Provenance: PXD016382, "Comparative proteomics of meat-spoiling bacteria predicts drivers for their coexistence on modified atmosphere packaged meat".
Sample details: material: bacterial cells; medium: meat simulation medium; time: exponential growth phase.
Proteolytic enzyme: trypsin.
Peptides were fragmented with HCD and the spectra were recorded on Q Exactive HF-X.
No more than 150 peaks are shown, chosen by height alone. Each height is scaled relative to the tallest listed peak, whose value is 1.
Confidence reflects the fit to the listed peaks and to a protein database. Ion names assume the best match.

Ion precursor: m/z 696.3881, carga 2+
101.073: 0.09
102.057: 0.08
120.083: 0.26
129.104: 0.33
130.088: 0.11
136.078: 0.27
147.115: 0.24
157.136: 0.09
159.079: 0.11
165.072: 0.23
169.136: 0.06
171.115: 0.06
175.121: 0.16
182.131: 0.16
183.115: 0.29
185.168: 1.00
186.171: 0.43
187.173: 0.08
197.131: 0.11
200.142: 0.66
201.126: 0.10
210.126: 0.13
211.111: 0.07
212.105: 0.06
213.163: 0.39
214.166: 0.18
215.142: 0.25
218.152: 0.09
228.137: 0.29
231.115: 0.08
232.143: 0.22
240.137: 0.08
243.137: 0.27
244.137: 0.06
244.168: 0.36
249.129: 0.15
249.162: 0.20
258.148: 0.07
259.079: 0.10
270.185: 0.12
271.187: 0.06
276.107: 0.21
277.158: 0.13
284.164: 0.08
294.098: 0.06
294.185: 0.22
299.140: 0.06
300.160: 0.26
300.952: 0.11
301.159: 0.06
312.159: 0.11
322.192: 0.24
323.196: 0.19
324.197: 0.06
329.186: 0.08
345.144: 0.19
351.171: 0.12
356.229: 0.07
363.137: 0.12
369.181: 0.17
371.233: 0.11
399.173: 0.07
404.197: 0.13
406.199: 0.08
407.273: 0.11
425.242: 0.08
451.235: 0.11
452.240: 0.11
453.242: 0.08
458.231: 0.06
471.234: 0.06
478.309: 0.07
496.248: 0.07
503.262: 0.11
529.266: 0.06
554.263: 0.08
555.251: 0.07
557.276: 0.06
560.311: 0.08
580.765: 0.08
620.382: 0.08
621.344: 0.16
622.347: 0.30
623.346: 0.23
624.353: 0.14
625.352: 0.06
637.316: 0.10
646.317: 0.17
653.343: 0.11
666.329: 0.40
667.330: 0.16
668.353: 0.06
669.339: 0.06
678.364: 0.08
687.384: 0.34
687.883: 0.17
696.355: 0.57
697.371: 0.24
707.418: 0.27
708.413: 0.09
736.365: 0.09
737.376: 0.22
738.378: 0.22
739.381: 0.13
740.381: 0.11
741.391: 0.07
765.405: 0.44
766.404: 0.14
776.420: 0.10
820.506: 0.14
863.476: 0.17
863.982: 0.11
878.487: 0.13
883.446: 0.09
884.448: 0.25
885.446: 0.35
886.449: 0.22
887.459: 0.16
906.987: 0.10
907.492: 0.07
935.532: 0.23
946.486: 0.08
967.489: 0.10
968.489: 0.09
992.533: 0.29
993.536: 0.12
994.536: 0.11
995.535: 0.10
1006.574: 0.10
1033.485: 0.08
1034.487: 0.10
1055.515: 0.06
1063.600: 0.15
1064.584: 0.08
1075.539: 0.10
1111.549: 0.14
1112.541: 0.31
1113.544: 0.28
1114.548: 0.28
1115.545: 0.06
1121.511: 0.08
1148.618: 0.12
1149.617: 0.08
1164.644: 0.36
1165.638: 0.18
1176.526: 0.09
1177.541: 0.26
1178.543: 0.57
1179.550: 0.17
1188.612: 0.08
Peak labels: 200.142 a2+; 1164.644 y12+; 687.384 prec-H2O++; 129.104 y1-H2O+; 228.137 b2+; 707.418 y7+; 120.083 imm(F); 147.115 y1+; 935.532 y9+; 294.185 y2+; 345.144 internal TGAD; 1165.638 y12+ isotope; 369.181 b4-NH3+; 687.883 prec-H2O++ isotope; 1063.600 y11+; 820.506 y8+; 210.126 b2-H2O+; 277.158 y2-NH3+; 407.273 y3+; 312.159 b3-NH3+; 130.088 y1-NH3+; 967.489 b11-H2O+; 1006.574 y10+; 101.073 a1+; 968.489 b11-H2O+ isotope; 620.382 y6+; 240.137 internal VTG-H2O; 329.186 b3+; 554.263 b6-H2O+; 258.148 internal VTG; 478.309 y4+; 555.251 b6-NH3+; 211.111 b2-NH3+
Suggested sequence: QVTGADISAAALFK
Probability correct: 99%
PTMs: none | Elemental formula: C62H102N16O20 | Calculated mass: 1390.7456 Da | Share of listed intensity explained: 24% | Observed mass: 1390.762 Da | Order taken from the database: Q1-V2
Further peaks fit a co-eluting peptide: LEGVNLVYVGDGR (2+), giving 175.121 y1+; 232.143 y2+; 243.137 b2+; 300.160 b3+; 404.197 y4+; 503.262 y5+; 666.329 y6+; 765.405 y7+; 878.487 y8+; 992.533 y9+; 1148.618 y11+